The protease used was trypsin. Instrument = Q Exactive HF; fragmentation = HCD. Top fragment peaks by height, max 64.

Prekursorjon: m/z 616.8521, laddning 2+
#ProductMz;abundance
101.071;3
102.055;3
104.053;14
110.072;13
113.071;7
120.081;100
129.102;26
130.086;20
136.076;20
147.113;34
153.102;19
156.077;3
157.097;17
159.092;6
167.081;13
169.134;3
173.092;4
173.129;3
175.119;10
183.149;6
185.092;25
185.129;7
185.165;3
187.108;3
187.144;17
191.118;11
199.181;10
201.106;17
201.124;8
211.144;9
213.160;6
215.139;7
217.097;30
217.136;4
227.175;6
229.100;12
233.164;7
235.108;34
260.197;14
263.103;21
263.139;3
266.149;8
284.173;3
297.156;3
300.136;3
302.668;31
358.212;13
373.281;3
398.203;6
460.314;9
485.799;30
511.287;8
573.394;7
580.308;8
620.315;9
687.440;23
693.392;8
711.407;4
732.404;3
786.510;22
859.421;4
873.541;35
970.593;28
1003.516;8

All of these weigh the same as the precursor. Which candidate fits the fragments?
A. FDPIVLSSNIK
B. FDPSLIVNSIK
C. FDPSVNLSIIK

(C)
The b and y ions that match come to 6 for A, 7 for B and 11 for C.

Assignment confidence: high
Marked peaks:
Imm-F	120.081
y1-H2O	129.102
y1-NH3	130.086
y1	147.113
int(PS-CO)	157.097
int(PS-H2O)	167.081
int(LS-CO)	173.129
int(PS)	185.092
int(SV)	187.108
int(II-CO)	199.181
int(LS)	201.124
int(II)	227.175
a2	235.108
y2	260.197
b2	263.103
y3	373.281
int(PSVN)	398.203
y4	460.314
y9(2+)	485.799
int(PSVNL)	511.287
y5	573.394
y6	687.440
y7	786.510
y8	873.541
y9	970.593